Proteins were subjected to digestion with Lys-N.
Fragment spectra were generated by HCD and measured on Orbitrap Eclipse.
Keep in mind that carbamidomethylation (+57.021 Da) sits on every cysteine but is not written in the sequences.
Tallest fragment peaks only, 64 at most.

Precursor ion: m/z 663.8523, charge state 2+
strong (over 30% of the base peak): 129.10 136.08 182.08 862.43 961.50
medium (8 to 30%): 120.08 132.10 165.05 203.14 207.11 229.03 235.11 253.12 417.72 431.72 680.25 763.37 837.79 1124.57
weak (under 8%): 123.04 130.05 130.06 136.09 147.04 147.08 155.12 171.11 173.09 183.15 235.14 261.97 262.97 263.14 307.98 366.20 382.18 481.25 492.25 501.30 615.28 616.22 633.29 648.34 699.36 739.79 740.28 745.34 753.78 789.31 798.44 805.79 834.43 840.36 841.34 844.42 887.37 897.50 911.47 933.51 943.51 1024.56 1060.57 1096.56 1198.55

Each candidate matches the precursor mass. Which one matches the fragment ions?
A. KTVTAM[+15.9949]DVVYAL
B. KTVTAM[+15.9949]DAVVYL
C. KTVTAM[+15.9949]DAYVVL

Option A: KTVTAM[+15.9949]DVVYAL.

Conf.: almost certain, 99%
Assigned peaks: {"132.10": "y1", "203.14": "y2", "366.20": "y3", "501.30": "b5", "648.34": "b6", "763.37": "b7", "382.18": "b7^2", "862.43": "b8", "431.72": "b8^2", "961.50": "b9", "481.25": "b9^2", "1124.57": "b10", "699.36": "b7-CH4SO", "798.44": "b8-CH4SO", "844.42": "b8-H2O", "897.50": "b9-CH4SO", "1060.57": "b10-CH4SO", "933.51": "a9", "173.09": "internal TA", "207.11": "internal YA-CO", "235.11": "internal YA", "263.14": "internal VY", "136.08": "immonium Y"}